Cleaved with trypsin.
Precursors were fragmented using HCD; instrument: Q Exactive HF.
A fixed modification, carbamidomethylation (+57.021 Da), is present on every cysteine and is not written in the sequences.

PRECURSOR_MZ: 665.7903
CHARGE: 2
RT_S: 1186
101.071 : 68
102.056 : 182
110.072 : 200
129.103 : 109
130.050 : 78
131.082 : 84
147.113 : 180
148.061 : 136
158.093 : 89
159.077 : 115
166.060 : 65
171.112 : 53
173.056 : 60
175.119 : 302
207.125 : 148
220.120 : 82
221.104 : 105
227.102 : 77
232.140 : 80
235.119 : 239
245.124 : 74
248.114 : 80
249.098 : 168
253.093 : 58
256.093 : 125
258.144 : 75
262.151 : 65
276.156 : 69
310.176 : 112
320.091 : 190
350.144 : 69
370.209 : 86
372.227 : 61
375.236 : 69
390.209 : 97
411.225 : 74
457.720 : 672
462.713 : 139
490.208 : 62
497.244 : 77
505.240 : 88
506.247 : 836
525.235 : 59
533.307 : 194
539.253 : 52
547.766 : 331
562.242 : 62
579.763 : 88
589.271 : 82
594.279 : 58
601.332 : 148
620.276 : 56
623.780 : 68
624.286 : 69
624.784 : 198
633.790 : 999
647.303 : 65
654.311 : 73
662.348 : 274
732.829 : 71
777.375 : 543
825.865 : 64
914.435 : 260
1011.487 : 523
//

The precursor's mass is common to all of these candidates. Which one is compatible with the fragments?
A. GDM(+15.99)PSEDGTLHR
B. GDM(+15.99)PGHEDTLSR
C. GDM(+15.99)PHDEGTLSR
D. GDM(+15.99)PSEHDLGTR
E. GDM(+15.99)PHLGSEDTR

C, sequence GDM(+15.99)PHDEGTLSR. The counts of b and y ions that match are 8 for A, 10 for B, 13 for C, 8 for D and 9 for E.

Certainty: near certain
Fragment annotation: E immonium (102.056) | H immonium (110.072) | int GT-CO (131.082) | y1-NH3 (158.093) | int GT (159.077) | b2 (173.056) | y1 (175.119) | int PH-CO (207.125) | int PH (235.119) | y2-NH3 (245.124) | int HD (253.093) | b3-CH4SO (256.093) | y2 (262.151) | b3 (320.091) | int PHD (350.144) | y3 (375.236) | y8++ (457.720) | b5-CH4SO (490.208) | y9-H2O++ (497.244) | y9++ (506.247) | y5 (533.307) | y10-CH4SO++ (547.766) | y10++ (579.763) | p-CH4SO++ (633.790) | y6 (662.348) | y7 (777.375) | y8 (914.435) | y9 (1011.487)